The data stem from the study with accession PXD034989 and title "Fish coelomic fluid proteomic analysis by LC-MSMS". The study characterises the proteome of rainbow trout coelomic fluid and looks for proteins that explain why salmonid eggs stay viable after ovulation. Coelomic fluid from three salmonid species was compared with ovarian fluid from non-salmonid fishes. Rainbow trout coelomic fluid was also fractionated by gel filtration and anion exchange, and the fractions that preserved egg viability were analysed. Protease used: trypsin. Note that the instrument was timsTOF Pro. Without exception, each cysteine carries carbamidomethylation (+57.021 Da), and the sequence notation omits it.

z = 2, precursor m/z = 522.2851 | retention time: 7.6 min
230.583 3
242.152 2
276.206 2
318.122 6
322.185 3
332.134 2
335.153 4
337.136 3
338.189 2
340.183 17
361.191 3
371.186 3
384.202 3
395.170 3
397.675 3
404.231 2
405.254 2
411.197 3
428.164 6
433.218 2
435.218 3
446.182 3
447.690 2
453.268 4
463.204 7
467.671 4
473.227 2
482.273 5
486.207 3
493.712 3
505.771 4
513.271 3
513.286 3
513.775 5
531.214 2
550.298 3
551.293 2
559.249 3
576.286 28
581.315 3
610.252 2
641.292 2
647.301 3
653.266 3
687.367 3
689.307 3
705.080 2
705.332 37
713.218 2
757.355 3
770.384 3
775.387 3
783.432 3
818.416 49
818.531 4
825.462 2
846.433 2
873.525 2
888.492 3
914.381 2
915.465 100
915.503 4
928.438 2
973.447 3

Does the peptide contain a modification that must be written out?
No reportable modification.

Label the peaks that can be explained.
- y(7), 915.47
- y(6), 818.42
- y(5), 705.33
- y(4), 576.29
- PLE internal, 340.18
- y(3), 463.20
- y(2)-NH3, 318.12
- p-NH3++, 513.78
- y(2), 335.15
- PLEI internal, 453.27
- y(3)-NH3, 446.18
- p-H2O++, 513.29

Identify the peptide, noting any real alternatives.
#1 KPLEIQCR: 99%

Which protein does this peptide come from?
VWFD domain-containing protein (A0A8D0CRE4, Sander lucioperca), residues 1241 to 1248; the same sequence is also encoded elsewhere (other genes: 2).